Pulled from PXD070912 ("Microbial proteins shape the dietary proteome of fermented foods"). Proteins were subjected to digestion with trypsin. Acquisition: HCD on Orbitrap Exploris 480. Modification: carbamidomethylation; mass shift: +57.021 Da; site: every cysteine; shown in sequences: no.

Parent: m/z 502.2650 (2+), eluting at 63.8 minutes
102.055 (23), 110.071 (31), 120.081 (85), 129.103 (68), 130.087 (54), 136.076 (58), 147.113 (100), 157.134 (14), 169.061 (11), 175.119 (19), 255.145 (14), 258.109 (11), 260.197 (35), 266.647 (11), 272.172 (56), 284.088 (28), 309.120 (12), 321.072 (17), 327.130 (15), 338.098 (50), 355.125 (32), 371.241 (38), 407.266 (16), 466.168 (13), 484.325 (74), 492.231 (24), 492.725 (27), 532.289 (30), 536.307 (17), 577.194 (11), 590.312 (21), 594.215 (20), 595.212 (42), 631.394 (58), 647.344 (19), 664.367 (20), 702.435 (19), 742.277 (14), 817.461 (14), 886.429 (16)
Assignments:
175.12,y1 +R
272.17,y2 +P
371.24,y3 +V
484.33,y4 +L
631.39,y5 +F
702.44,y6 +A
817.46,y7 +D
255.15,y2-NH3
169.06,b2-H2O
284.09,b3-H2O
355.13,b4-H2O
102.06,a1
120.08,imm F
Proposed peptide: EGDAFLVPR
Conf.: 0.99
Mods: none; Calculated monoisotopic mass: 1002.5134 Da; Precursor mass error: +2.0 ppm; Observed mass: 1002.515 Da